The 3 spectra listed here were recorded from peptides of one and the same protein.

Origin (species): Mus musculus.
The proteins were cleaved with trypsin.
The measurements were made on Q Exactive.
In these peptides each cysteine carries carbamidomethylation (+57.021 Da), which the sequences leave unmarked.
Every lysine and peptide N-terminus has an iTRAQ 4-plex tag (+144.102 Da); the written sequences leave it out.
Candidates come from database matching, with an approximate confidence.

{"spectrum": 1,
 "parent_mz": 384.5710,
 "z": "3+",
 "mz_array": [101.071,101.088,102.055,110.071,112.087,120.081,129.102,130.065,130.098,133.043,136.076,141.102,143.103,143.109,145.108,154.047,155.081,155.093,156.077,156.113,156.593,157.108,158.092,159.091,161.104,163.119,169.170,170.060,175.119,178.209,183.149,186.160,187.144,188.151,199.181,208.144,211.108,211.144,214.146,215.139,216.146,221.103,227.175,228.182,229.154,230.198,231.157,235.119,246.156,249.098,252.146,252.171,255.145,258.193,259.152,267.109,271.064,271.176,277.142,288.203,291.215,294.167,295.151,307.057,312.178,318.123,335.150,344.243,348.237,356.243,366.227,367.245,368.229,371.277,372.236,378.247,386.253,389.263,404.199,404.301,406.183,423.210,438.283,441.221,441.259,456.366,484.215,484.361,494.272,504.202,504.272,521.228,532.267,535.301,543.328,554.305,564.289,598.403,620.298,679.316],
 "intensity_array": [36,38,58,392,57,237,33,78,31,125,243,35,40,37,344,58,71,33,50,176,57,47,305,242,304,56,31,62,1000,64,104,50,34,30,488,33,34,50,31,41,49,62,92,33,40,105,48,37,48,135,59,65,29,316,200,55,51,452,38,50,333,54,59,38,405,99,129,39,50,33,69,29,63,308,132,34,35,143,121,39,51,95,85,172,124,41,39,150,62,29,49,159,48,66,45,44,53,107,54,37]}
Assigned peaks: 175.119: y1 +R | 312.178: y2 +H | 156.593: y2 2+ | 441.221: y3 +E | 554.305: y4 +I | 258.193: b1 +I | 371.277: b2 +L | 484.361: b3 +L | 598.403: b4 +N | 157.108: y1-H2O | 158.092: y1-NH3 | 294.167: y2-H2O | 295.151: y2-NH3 | 423.210: y3-H2O | 230.198: a1 | 456.366: a3 | 102.055: imm(E) | 110.071: imm(H) | 112.087: imm(R-NH3) | 145.108: cleaved tag
Candidate: ILLNIEHR
Probability correct: 99%

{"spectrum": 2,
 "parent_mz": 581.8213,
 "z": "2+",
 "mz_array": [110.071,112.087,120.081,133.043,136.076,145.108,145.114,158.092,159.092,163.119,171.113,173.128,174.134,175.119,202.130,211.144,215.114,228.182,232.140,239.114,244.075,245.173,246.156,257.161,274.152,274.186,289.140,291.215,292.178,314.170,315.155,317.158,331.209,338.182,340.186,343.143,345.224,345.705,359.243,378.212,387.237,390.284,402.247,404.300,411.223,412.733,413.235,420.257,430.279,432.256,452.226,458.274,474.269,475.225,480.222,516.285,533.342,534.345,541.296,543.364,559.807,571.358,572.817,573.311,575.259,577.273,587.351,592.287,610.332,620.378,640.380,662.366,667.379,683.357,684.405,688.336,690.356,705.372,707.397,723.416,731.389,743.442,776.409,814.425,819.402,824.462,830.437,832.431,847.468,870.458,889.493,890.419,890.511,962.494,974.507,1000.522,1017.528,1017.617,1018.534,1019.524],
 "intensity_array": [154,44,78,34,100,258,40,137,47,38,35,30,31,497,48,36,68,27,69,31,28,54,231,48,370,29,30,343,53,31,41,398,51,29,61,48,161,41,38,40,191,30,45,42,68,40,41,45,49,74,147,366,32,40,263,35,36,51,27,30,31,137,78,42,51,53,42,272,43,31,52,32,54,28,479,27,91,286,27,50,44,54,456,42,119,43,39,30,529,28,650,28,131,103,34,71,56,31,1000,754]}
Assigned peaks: 175.119: y1 +R | 232.140: y2 +G | 331.209: y3 +V | 432.256: y4 +T | 592.287: y5 +C | 705.372: y6 +I | 776.409: y7 +A | 889.493: y8 +L | 274.152: b1 +E | 387.237: b2 +L | 458.274: b3 +A | 571.358: b4 +I | 731.389: b5 +C | 832.431: b6 +T | 158.092: y1-NH3 | 215.114: y2-NH3 | 575.259: y5-NH3 | 814.425: b6-H2O | 246.156: a1 | 359.243: a2 | 430.279: a3 | 543.364: a4 | 572.817: parent-H2O 2+ | 573.311: parent-NH3 2+ | 112.087: imm(R-NH3) | 133.043: imm(C(cam)) | 145.108: cleaved tag
Candidate: ELAICTVGR
Probability correct: 99%

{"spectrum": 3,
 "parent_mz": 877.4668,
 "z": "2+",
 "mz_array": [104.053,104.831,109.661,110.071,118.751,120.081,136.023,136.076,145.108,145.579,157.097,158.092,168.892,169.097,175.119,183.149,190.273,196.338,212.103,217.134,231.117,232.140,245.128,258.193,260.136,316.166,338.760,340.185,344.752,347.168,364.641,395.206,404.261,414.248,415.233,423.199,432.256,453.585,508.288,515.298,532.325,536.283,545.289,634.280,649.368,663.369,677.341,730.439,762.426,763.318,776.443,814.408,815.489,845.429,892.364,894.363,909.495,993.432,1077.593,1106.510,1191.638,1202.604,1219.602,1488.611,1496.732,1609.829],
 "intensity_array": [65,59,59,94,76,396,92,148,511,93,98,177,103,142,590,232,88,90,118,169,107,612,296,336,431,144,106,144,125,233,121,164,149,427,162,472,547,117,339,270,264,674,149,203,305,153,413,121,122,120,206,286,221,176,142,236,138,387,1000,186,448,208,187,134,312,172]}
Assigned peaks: 175.119: y1 +R | 532.325: y4 +PFL | 663.369: y5 +M | 762.426: y6 +V | 909.495: y7 +F | 1077.593: y9 +PA | 1191.638: y10 +N | 1496.732: y13 +SSM | 258.193: b1 +L | 432.256: b3 +SS | 677.341: b5 +MN | 845.429: b7 +PA | 158.092: y1-NH3 | 515.298: y4-NH3 | 414.248: b3-H2O | 545.289: b4-H2O | 404.261: a3 | 316.166: int. PAF | 415.233: int. PAFV | 104.053: imm(M) | 120.081: imm(F) | 145.108: cleaved tag
Candidate: LSSMNPAFVMPFLR
Probability correct: 99%

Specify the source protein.
Serine/threonine-protein kinase mTOR (Mtor, Q9JLN9).